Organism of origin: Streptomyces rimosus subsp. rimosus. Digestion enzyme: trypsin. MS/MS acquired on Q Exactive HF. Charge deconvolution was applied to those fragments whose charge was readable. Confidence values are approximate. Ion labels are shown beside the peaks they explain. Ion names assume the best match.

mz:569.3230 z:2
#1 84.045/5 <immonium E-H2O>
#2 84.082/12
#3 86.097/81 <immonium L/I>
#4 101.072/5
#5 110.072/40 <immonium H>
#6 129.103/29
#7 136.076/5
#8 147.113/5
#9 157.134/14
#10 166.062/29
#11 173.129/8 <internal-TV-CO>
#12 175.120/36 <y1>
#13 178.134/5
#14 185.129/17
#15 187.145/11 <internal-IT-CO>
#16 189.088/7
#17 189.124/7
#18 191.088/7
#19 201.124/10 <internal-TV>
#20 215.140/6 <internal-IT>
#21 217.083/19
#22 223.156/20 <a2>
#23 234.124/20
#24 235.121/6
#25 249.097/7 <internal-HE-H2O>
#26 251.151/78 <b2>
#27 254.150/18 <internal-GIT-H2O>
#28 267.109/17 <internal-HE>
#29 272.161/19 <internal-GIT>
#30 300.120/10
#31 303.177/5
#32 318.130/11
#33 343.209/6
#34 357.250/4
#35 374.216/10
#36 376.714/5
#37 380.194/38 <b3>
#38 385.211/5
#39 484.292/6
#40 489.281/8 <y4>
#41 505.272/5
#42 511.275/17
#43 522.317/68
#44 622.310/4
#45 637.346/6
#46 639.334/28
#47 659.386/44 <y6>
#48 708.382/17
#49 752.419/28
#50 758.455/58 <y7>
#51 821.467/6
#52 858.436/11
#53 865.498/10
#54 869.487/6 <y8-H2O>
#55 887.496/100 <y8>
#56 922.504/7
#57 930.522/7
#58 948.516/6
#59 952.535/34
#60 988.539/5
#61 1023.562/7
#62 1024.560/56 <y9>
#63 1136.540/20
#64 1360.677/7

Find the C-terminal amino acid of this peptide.
That is arginine (R).

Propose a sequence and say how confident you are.
1) LHEVGITVNR	very strong, 99%

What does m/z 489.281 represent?
At m/z 489.281: y4, corresponding to the last 4 residues (TVNR), charge 1+.

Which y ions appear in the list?
y1, y4, y6, y7, y8 and y9.